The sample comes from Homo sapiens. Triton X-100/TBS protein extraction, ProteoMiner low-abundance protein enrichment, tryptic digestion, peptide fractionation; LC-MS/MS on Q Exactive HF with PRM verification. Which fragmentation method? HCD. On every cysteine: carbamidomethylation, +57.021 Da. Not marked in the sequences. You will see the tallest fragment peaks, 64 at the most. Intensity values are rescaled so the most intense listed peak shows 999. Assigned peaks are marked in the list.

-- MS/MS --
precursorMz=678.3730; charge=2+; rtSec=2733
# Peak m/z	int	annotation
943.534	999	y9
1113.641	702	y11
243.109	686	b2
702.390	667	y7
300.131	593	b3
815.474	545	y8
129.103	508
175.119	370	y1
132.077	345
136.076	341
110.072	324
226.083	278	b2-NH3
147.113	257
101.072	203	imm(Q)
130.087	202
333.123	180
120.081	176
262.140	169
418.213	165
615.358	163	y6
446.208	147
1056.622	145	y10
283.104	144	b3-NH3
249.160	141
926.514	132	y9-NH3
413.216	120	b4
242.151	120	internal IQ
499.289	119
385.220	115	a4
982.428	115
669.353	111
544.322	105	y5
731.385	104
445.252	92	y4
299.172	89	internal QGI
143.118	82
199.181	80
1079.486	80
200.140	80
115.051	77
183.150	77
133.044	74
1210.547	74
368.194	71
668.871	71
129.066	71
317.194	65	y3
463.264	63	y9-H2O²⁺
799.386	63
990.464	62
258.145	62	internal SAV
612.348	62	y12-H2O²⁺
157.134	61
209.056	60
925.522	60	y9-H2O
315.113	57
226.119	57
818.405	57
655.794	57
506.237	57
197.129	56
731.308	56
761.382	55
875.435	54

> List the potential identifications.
{"NQGIQLSAVQAAR": "confident"}

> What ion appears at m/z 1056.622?
m/z 1056.622: y10, the last 10 residues (IQLSAVQAAR), charge 1+.